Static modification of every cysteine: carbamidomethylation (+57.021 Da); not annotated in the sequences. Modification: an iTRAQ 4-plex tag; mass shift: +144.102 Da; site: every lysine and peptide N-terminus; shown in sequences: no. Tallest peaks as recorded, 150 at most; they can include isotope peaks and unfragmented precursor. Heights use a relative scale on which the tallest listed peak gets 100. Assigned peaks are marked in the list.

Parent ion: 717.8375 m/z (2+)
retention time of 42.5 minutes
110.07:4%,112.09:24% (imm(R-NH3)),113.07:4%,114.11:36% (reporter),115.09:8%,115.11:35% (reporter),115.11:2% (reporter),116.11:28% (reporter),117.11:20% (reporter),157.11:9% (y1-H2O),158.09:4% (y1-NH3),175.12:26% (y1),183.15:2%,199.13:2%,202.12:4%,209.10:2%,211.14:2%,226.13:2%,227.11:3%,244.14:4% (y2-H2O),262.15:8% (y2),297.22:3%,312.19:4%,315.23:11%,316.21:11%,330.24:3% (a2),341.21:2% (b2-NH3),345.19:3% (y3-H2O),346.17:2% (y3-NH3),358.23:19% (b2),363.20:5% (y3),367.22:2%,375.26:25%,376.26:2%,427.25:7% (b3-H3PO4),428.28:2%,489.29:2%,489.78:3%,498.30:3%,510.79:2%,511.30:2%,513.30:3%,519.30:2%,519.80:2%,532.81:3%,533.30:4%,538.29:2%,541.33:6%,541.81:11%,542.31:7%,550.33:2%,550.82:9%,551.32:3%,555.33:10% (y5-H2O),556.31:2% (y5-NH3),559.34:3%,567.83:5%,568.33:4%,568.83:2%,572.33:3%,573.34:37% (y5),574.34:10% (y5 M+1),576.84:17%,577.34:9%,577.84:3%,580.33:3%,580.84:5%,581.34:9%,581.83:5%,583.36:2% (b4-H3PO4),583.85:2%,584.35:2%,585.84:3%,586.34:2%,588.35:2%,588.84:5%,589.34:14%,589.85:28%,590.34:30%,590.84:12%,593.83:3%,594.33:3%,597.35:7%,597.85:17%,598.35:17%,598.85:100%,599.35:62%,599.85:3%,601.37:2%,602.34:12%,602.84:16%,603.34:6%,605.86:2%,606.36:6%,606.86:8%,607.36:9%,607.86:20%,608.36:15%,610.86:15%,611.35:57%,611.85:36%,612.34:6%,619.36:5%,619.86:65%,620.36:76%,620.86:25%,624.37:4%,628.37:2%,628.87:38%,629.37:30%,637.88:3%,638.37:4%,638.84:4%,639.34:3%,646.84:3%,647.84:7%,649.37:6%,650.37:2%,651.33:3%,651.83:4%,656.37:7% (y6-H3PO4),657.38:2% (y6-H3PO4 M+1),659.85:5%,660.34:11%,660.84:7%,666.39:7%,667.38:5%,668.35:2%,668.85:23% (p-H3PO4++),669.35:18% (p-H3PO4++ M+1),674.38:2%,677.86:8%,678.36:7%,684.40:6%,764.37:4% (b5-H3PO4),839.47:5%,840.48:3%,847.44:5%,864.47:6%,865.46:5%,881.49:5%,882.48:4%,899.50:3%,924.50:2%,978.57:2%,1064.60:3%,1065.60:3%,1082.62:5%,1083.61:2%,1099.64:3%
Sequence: GRS[+79.9663]RT[+79.9663]PLTSR [0.95]
Modified residues: phosphorylation on S3 and phosphorylation on T5 | Chemical formula: C49[13C]3H97N20[15N]O22P2 | Calculated monoisotopic mass: 1433.6663 Da | Error: -4.1 ppm | Explained intensity: 24% | Bond coverage: 5 of 9 | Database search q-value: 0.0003 | Residues the ladder does not order: G1-R2, S3-T5, P6-L7

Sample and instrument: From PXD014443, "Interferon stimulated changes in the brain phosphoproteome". Source species: Mus musculus. Recorded for this sample: material: primary astrocytes; extract: singly phosphorylated peptides; fraction: 2. Digestion: trypsin. Mass spectrometer: Q Exactive.